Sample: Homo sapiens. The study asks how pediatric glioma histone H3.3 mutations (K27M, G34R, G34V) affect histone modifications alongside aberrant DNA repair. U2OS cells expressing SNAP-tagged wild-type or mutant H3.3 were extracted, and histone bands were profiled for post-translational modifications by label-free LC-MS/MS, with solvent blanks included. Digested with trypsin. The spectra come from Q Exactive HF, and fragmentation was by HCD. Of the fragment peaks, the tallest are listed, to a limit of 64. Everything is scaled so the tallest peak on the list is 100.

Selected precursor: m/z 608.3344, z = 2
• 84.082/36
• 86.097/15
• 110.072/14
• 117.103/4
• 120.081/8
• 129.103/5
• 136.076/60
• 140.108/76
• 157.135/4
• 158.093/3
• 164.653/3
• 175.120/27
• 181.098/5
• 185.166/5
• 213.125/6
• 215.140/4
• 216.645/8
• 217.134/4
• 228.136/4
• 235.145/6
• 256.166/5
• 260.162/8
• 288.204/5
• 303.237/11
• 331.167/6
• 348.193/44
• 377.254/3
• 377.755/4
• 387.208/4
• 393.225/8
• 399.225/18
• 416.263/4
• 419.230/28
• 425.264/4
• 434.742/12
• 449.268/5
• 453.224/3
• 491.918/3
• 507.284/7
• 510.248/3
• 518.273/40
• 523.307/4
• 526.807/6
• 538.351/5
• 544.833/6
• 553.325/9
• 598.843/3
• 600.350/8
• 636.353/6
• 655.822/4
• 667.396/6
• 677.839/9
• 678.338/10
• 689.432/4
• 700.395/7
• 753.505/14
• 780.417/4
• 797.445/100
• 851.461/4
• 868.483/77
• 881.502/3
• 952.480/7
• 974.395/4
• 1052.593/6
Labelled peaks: 797.445 y6, 868.483 y7, 136.076 Imm-Y, 348.193 b2, 419.230 b3, 175.120 y1, 399.225 y6²⁺, 86.097 Imm-L/I, 110.072 Imm-H, 434.742 y7²⁺, 553.325 y4, 120.081 Imm-F, 700.395 y5, 331.167 b2-NH3, 526.807 y8²⁺, 256.166 int(K[+56.0262]A), 288.204 y2, 416.263 y3, 851.461 y7-NH3, 780.417 y6-NH3, 453.224 int(APFH), 510.248 int(PFHQ), 158.093 y1-NH3
Suggested sequence: YK[+56.0262]APFHQLR
Assignment confidence: probable, 90%
Other contenders: -
Modifications: propionylation on K2 | Chemical formula: C58H86N16O13 | Precursor error: -1.5 ppm | Explained intensity: 56% | Cleavages seen: 8 of 8 | Neutral mass: 1214.654 Da | Order not shown by the fragments: none